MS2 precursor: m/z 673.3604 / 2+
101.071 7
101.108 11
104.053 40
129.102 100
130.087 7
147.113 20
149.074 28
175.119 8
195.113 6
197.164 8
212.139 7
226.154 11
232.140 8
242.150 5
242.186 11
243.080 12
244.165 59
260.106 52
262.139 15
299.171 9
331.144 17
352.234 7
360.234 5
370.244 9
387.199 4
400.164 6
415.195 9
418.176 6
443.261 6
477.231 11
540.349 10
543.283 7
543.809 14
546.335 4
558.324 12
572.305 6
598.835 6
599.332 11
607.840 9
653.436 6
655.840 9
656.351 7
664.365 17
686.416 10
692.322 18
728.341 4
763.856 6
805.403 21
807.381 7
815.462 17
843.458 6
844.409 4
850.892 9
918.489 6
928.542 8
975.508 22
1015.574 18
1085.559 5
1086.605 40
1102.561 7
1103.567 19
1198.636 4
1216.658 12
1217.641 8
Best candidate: MQASIEKGGSLPK
Confidence: firm, 99%
Modifications: none; Formula: C57H100N16O19S; Protein match: Nucleophosmin (NPM1, P06748); Position in protein: 251-263; Taxon: Homo sapiens; Observed mass: 1344.706 Da
Explained peaks:
- y1, 147.11
- y2, 244.17
- y6, 558.32
- y7, 686.42
- y8, 815.46
- y9, 928.54
- y10, 1015.57
- y11, 1086.61
- y11++, 543.81
- y12++, 607.84
- b2, 260.11
- b3, 331.14
- b4, 418.18
- b11, 1102.56
- y1-H2O, 129.10
- y1-NH3, 130.09
- y2-H2O, 226.15
- y12-H2O++, 598.84
- y12-NH3++, 599.33
- b2-NH3, 243.08
- b4-H2O, 400.16
- p-H2O++, 664.37
- imm Q, 101.07
- imm K, 101.11
- imm M, 104.05
Probably co-isolated: KLQGILSQSQDK (2+, m/z 672.88): b2 242.19, y2 262.14, b3 370.24, y4 477.23, b5 540.35, b6 653.44, y6 692.32, y7 805.40, y8 918.49, y9 975.51, y10 1103.57, b11 1198.64, y11 1216.66

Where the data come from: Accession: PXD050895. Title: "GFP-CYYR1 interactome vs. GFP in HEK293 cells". The sample derives from Homo sapiens. Sample conditions: strain: HEK293; material: cell lysate; extract: GFP-Trap affinity pull-down. Protease: trypsin. MS instrument: Q Exactive HF-X | fragmentation: HCD.